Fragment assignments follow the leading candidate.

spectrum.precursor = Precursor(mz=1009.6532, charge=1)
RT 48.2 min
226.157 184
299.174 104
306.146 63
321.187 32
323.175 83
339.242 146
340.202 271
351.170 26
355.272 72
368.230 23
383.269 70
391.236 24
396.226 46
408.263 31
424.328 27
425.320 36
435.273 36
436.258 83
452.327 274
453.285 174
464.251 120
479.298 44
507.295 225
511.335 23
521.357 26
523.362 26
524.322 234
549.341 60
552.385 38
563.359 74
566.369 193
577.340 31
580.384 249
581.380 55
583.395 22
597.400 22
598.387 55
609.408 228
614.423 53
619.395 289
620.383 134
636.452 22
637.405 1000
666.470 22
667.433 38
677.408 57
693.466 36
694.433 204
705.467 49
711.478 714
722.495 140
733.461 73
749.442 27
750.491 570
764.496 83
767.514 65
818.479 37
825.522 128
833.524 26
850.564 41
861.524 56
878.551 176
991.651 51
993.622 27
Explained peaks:
b6 637.405
y6 711.478
b7 750.491
b6-H2O 619.395
PKLL internal 452.327
NPK internal 340.202
PKLLQ internal 580.384
b5 524.322
a6 609.408
b5-NH3 507.295
PK internal 226.157
b8 878.551
INPK internal 453.285
PKL internal 339.242
a7 722.495
b6-NH3 620.383
y7 825.522
b3 299.174
b7-NH3 733.461
KLL internal 355.272
b8-NH3 861.524
PKLLQ internal iso1 581.380
y5 614.423
b4 396.226
a8 850.564
a4 368.230
y5-NH3 597.400
Best candidate: AINPKLLQL 99%
PTMs: none; Molecular formula: C47H84N12O12; Calculated monoisotopic mass: 1008.6332 Da; Precursor mass error: +12.6 ppm; Explained intensity: 74%; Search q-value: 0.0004; Organism: Homo sapiens; Measured neutral mass: 1008.646 Da

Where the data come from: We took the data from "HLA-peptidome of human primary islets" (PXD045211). Species of origin: Homo sapiens. Conditions of this sample: material: pancreatic islets; clinical group: non-diabetic donor; treatment: none (untreated); extract: HLA class I-bound peptides (W6/32 immunoprecipitation). No digest: the peptides were measured without adding a protease. Note that the instrument was timsTOF SCP.